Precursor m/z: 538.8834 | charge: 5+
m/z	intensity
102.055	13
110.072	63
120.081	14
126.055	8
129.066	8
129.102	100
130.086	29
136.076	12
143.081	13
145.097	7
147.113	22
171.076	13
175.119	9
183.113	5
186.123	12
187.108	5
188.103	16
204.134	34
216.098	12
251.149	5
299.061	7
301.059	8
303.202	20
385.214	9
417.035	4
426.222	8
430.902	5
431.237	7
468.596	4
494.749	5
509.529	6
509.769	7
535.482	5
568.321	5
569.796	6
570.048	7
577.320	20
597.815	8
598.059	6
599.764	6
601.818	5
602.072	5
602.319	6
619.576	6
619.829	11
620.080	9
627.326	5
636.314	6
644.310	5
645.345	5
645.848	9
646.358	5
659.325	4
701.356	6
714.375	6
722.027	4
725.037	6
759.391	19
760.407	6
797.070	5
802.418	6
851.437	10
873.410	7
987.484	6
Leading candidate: NTAKLDRETEELHHDRVTLEVGK, 0.90
Modified residues: none | Monoisotopic mass: 2689.3784 Da | Error: +0.8 ppm | Matched intensity: 57% | Backbone bonds with an ion: 8 of 22 | Protein: Endothelial differentiation-related factor 1 (EDF1, O60869) | Neutral mass: 2689.381 Da | Residues the ladder does not order: N1-T2, A3-K4, L5-E11, H14-E20
Identified fragments:
102.055	13	immonium E
110.072	63	immonium H
120.081	14	unassigned
126.055	8	unassigned
129.066	8	unassigned
129.102	100	y1-18
130.086	29	y1-17
136.076	12	unassigned
143.081	13	unassigned
145.097	7	unassigned
147.113	22	y1
171.076	13	unassigned
175.119	9	unassigned
183.113	5	unassigned
186.123	12	y2-18
187.108	5	y2-17
188.103	16	a2
204.134	34	y2
216.098	12	b2
251.149	5	unassigned
299.061	7	unassigned
301.059	8	unassigned
303.202	20	y3
385.214	9	y10^3
417.035	4	unassigned
426.222	8	unassigned
430.902	5	y11^3
431.237	7	y11^3 13C
468.596	4	y12^3
494.749	5	unassigned
509.529	6	unassigned
509.769	7	unassigned
535.482	5	prec-17^5
568.321	5	unassigned
569.796	6	unassigned
570.048	7	unassigned
577.320	20	y10^2
597.815	8	unassigned
598.059	6	unassigned
599.764	6	unassigned
601.818	5	unassigned
602.072	5	unassigned
602.319	6	unassigned
619.576	6	unassigned
619.829	11	unassigned
620.080	9	unassigned
627.326	5	unassigned
636.314	6	unassigned
644.310	5	b11^2
645.345	5	unassigned
645.848	9	y11^2
646.358	5	unassigned
659.325	4	unassigned
701.356	6	unassigned
714.375	6	unassigned
722.027	4	unassigned
725.037	6	unassigned
759.391	19	y19^3
760.407	6	unassigned
797.070	5	unassigned
802.418	6	unassigned
851.437	10	unassigned
873.410	7	unassigned
987.484	6	unassigned

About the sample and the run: Sample source (organism): Homo sapiens. Conditions of this sample: material: peripheral blood mononuclear cells; treatment: inflammatory stimulation; extract: nuclear proteins; method: Q Exactive LC-MS/MS. The enzyme used for digestion was trypsin. Spectra were acquired by HCD fragmentation.